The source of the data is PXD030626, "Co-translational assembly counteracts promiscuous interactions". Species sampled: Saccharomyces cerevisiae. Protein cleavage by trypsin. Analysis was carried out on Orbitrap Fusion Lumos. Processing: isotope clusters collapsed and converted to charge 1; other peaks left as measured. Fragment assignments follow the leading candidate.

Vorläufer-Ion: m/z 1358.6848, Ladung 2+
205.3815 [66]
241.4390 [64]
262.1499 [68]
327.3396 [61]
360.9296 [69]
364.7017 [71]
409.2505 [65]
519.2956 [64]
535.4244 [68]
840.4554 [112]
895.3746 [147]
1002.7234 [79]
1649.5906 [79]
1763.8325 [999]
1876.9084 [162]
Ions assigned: 262.1499 (y2 +SR), 895.3746 (y8), 1763.8325 (y16), 1876.9084 (y17 +L), 840.4554 (b9)
Candidate peptides:
- VGGNALSQLLPSLEESLIETSNSDSR (confidence 0.60)
- something else (confidence 0.40)